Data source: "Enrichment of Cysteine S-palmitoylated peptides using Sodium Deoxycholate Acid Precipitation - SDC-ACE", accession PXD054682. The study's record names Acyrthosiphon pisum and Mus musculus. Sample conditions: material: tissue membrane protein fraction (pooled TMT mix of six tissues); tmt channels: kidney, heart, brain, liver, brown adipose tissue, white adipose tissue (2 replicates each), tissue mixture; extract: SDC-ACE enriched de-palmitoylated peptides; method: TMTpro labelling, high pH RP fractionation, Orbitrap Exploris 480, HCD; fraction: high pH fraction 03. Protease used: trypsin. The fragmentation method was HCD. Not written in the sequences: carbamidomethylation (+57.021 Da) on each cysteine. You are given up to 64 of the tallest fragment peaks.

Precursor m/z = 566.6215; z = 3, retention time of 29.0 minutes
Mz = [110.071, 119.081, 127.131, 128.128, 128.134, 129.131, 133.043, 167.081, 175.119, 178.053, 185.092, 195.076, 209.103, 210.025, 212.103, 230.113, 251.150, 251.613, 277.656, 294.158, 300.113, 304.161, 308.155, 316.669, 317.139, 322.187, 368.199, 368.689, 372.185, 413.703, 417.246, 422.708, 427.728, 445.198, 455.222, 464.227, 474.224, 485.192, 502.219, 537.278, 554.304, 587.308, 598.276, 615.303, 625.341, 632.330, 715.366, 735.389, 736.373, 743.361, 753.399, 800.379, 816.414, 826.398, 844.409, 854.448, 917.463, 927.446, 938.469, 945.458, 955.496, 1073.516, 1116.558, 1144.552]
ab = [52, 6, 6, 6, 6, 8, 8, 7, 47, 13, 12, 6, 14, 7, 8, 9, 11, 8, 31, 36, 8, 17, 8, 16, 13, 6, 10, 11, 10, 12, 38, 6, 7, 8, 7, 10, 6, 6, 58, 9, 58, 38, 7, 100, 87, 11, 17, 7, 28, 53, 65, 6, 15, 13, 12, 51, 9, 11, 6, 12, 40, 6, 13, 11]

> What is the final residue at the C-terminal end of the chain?
It is arginine (R).

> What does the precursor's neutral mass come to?
Mass (neutral) 1696.843 Da, computed as (m/z − 1.00728) × 3.

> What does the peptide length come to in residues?
It has 14 residues.

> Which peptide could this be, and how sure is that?
CRQGLQTTQAHLER
Probability correct: 99%

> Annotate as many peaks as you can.
Imm-H: 110.071
a1: 133.043
y1: 175.119
int(AH): 209.103
int(QT-18): 212.103
int(QT): 230.113
int(HL): 251.150
b4(2+): 251.613
y4(2+): 277.656
b2-17: 300.113
y2: 304.161
b5(2+): 308.155
b2: 317.139
int(AHL): 322.187
y6-18(2+): 368.199
y6-17(2+): 368.689
b6(2+): 372.185
b7-18(2+): 413.703
y3: 417.246
b7(2+): 422.708
y7(2+): 427.728
b3: 445.198
b8-18(2+): 464.227
a4: 474.224
b4-17: 485.192
b4: 502.219
y4-17: 537.278
y4: 554.304
a5: 587.308
b5-17: 598.276
b5: 615.303
y5: 625.341
a6: 715.366
y6-18: 735.389
y6-17: 736.373
b6: 743.361
y6: 753.399
a7: 816.414
b7-18: 826.398
b7: 844.409
y7: 854.448
a8: 917.463
b8-18: 927.446
y8-17: 938.469
b8: 945.458
y8: 955.496
b9: 1073.516
a10: 1116.558
b10: 1144.552

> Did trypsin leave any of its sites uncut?
The missed-cleavage count is 1, with no cut after R2.

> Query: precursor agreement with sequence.
Calculated m/z 566.6215 implies an error of 0.0 ppm.